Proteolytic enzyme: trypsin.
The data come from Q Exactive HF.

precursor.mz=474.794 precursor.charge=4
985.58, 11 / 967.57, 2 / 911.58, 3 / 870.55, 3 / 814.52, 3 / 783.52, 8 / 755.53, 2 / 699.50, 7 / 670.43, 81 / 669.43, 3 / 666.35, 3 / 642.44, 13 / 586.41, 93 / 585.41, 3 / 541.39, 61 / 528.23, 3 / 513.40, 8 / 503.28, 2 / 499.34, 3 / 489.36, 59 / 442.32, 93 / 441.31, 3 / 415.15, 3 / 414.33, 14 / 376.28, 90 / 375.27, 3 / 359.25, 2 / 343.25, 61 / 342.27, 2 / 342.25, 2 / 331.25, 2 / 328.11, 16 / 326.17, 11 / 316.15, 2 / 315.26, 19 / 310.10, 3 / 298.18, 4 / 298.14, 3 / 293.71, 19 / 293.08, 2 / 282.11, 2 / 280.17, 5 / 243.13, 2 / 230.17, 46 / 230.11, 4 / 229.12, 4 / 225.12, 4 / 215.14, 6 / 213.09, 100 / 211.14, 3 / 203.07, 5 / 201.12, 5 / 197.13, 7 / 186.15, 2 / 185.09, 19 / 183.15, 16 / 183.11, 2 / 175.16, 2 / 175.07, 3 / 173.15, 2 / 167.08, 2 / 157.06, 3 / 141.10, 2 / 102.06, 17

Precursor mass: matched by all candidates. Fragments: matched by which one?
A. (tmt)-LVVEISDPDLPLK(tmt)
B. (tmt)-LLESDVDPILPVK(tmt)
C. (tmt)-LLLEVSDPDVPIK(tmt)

(tmt)-LVVEISDPDLPLK(tmt), choice A. The b and y ion matches total 14 for A, 2 for B and 5 for C.

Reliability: very high
Identified fragments:
- imm(E), 102.06
- internal-SD-CO, 175.07
- internal-IS-H2O, 183.11
- internal-LP-CO, 183.15
- internal-DP-CO, 185.09
- internal-IS, 201.12
- internal-SD, 203.07
- internal-LP, 211.14
- internal-DP, 213.09
- internal-EI-CO, 215.14
- internal-EI-H2O, 225.12
- internal-VE, 229.12
- intact tag, 230.17
- internal-EI, 243.13
- y3 2+, 293.71
- internal-ISD-H2O, 298.14
- a1, 315.26
- internal-ISD, 316.15
- internal-PDL, 326.17
- internal-DPD, 328.11
- b1, 343.25
- y1-NH3, 359.25
- y1, 376.28
- a2, 414.33
- internal-SDPD, 415.15
- b2, 442.32
- y2, 489.36
- a3, 513.40
- b3, 541.39
- y3, 586.41
- a4, 642.44
- b4, 670.43
- y4, 699.50
- a5, 755.53
- b5, 783.52
- y5, 814.52
- b6, 870.55
- y6, 911.58
- b7-H2O, 967.57
- b7, 985.58